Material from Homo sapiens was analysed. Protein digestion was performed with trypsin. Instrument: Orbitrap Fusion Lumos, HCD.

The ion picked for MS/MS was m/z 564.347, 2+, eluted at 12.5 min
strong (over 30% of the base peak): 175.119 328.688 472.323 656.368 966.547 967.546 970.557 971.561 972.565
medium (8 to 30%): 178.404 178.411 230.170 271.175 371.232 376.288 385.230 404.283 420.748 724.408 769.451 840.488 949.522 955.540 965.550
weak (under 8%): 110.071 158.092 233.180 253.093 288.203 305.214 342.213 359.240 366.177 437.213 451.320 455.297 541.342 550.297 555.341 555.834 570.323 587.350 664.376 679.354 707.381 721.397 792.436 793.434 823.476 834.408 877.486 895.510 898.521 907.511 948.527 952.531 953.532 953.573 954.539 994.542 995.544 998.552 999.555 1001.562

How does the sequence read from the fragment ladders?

A neutral mass of 1126.679 Da follows from the precursor at m/z 564.347 with charge 2+.

Reading the y ions from the C-terminus, with water plus a proton (19.018) as the start:
y1 175.119: +156.101 = R
y2 288.203: +113.084 = L/I
y3 359.240: +71.037 = A
y4 472.323: +113.083 = L/I
y5 587.350: +115.027 = D
y6 724.408: +137.058 = H
The whole peptide (MH+) lies 403.28 above the last y ion, matching V with the terminal +304.21

b series, reading in from the N-terminus, initial value a proton (1.007):
b1 404.283: +403.276 = V with the terminal +304.21
b2 541.342: +137.059 = H
b3 656.368: +115.026 = D
b4 769.451: +113.083 = L/I
b5 840.488: +71.037 = A
b6 953.573: +113.085 = L/I
Last b ion to MH+ minus water: 156.10 = R

Assigned peptide (+304.21)-VHDLALR, theoretical mass 1126.678 Da. Note that the steps do not separate L from I.

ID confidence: 99%
Fragment assignments: 175.119 is y1 | 288.203 is y2 | 359.240 is y3 | 472.323 is y4 | 587.350 is y5 | 724.408 is y6 | 404.283 is b1 | 541.342 is b2 | 656.368 is b3 | 769.451 is b4 | 385.230 is b4++ | 840.488 is b5 | 420.748 is b5++ | 953.573 is b6 | 158.092 is y1-NH3 | 271.175 is y2-NH3 | 342.213 is y3-NH3 | 455.297 is y4-NH3 | 570.323 is y5-NH3 | 707.381 is y6-NH3 | 376.288 is a1 | 555.341 is p-H2O++ | 555.834 is p-NH3++ | 366.177 is internal HDL | 437.213 is internal HDLA | 110.071 is imm H | 305.214 is tag ion